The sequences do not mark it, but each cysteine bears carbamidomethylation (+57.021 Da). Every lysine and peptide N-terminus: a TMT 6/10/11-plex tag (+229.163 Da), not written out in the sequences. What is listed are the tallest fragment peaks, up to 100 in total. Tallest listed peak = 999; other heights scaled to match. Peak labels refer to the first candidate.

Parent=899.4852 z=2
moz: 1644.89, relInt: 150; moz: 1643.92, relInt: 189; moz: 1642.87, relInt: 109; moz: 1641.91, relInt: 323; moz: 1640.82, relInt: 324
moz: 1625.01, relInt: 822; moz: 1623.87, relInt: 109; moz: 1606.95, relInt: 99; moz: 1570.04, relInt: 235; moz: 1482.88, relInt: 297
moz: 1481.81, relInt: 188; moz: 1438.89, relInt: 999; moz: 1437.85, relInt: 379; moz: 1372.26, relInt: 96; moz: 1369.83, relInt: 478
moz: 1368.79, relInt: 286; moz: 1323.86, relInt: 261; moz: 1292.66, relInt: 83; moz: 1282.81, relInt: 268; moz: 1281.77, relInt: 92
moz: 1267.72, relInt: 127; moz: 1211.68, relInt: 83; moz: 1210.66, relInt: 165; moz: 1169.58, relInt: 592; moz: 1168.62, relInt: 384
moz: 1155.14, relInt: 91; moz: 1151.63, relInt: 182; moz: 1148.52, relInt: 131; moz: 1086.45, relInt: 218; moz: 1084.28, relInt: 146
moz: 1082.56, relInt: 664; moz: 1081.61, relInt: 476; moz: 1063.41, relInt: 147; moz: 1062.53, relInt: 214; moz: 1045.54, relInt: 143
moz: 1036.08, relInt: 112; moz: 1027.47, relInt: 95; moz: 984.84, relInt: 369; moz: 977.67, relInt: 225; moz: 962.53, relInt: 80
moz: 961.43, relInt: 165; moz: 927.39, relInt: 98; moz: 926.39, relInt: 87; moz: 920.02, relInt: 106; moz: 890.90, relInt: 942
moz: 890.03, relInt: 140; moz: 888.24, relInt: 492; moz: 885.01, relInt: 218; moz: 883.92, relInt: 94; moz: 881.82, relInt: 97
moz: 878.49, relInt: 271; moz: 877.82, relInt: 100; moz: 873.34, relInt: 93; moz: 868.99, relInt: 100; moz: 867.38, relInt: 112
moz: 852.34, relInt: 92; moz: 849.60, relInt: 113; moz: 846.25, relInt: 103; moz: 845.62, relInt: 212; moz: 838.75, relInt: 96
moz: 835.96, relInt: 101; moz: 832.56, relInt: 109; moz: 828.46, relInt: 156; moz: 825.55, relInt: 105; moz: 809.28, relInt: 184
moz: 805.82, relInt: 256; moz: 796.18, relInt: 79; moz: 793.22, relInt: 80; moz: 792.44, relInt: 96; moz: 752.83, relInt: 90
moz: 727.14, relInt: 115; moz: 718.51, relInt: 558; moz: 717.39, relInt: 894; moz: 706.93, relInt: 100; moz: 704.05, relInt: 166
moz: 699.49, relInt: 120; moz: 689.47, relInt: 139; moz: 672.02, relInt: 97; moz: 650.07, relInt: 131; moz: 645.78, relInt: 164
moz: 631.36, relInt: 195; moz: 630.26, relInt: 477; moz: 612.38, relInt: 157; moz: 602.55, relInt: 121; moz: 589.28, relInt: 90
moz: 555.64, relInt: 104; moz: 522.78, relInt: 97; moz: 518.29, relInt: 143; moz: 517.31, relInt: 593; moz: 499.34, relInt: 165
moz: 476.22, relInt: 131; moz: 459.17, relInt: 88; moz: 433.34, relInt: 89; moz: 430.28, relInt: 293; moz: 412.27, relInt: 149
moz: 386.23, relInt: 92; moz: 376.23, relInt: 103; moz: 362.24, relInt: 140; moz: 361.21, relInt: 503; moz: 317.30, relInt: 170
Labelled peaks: b1 at 317.30 | y3 at 361.21 | y3 M+1 at 362.24 | b2-H2O at 412.27 | b2 at 430.28 | y4 at 476.22 | b3-H2O at 499.34 | b3 at 517.31 | b3 M+1 at 518.29 | y5 at 589.28 | b4-H2O at 612.38 | b4 at 630.26 | b4 M+1 at 631.36 | a5 at 689.47 | b5-H2O at 699.49 | b5 at 717.39 | p-H2O++ at 890.90 | y9 at 1081.61 | y10 at 1168.62 | y11 at 1281.77 | y12 at 1368.79 | b11 at 1437.85 | y13 at 1481.81 | b13 at 1623.87
Peptide call: SLSLSPFTFLDADR [high, 99%]
Chemical formula: C79[13C]4H129N18[15N]O25; Calculated monoisotopic mass: 1796.9512 Da; Mass error: +2.6 ppm; Share of listed intensity explained: 33%; Cleavages seen: 9 of 13; Measured neutral mass: 1796.956 Da; Specificity: one end was not made by the enzyme

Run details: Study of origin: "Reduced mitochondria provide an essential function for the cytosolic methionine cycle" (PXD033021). This one is from Paratrimastix pyriformis. Recorded for this sample: material: cells; tmt channels: differential centrifugation subcellular fractions (LOPIT). Digestion of the proteins employed trypsin. Which instrument and fragmentation? Orbitrap Fusion and CID. The fragment scans are low resolution (about ±0.5 m/z).